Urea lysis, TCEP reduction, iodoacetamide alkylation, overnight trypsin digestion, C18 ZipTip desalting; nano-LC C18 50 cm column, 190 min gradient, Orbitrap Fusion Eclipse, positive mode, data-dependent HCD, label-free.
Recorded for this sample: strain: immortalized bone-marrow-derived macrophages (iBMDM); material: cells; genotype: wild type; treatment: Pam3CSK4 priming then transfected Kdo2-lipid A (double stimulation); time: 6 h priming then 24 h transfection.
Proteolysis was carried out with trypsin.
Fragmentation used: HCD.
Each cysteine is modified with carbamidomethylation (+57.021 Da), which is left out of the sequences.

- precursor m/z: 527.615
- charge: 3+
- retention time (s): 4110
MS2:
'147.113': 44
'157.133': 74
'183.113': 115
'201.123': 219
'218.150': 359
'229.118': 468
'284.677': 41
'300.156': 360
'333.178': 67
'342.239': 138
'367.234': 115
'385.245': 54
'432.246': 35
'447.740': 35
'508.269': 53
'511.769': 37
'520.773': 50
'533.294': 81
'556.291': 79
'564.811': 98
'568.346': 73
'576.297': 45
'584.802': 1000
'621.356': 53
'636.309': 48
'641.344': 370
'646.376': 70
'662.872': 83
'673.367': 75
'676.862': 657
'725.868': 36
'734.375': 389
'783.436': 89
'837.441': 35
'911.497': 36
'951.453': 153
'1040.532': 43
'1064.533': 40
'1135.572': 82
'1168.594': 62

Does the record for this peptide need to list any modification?
The answer is no.

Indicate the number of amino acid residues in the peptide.
15 residues in total.

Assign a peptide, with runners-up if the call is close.
LDALGAEQHLTVDAK 99%

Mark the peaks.
y11²⁺ 584.802, y13²⁺ 676.862, b2 229.118, y14²⁺ 734.375, y12²⁺ 641.344, b3 300.156, y2 218.150, a2 201.123, y7 783.436, y5 533.294, y10²⁺ 556.291, y6 646.376, y3 333.178, y11 1168.594, y9²⁺ 520.773, y1 147.113, y9 1040.532, y9-H2O²⁺ 511.769, y14-NH3²⁺ 725.868, y8 911.497, y4 432.246, y8-NH3²⁺ 447.740

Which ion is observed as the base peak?
m/z 584.802 is identified as y11²⁺, representing the last 11 residues (GAEQHLTVDAK), charge 2+.

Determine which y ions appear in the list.
y1, y2, y3, y4, y5, y6, y7, y8, y9, y10, y11, y12, y13 and y14.

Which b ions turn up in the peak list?
b2 and b3.

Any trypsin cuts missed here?
Missed cleavages: none.